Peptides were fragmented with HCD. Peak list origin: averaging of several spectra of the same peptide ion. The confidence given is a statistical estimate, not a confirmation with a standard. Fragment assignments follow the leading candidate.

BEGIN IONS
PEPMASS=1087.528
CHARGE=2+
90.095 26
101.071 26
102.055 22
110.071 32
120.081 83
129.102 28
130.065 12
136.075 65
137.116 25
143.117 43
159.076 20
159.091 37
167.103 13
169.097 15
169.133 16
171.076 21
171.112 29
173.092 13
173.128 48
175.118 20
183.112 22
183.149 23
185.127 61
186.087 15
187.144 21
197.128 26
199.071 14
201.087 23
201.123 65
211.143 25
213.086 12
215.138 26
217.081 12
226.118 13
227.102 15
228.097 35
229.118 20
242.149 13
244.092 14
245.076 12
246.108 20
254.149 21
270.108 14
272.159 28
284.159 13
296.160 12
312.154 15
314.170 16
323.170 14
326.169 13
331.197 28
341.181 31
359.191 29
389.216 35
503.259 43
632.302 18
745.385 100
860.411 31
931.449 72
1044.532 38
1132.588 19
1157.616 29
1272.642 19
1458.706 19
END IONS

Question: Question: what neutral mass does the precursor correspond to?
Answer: A neutral mass of 2173.041 Da follows from (m/z − 1.00728) × 2.

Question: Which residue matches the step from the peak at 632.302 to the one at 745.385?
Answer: The spacing comes out at 113.083. That corresponds to leucine or isoleucine (L/I), residue mass 113.084.

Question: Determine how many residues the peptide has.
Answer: It contains 20 residues.

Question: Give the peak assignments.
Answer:
102.06	imm. E
120.08	imm. F
143.12	int(GI-28)
159.08	int(TG)
171.11	int(GI)
173.13	a2
183.11	b2-18
185.13	y1
201.12	b2
217.08	int(ED-28)
228.10	int(STG-18)
229.12	int(DL)
244.09	int(EN)
245.08	int(ED)
246.11	int(STG)
254.15	int(TGI-18)
272.16	int(TGI)
284.16	b3-18
331.20	a4
341.18	b4-18
359.19	b4
389.22	y3
503.26	y4
632.30	y5
745.39	y6
860.41	y7
931.45	y8
1044.53	y9
1157.62	y10
1272.64	y11
1458.71	y13

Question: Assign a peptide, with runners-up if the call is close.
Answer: ISTGIEDGEDLIADLENGFR(+10) 0.99

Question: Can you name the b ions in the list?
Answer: b2 and b4.

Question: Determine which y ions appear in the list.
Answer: y1, y3, y4, y5, y6, y7, y8, y9, y10, y11 and y13.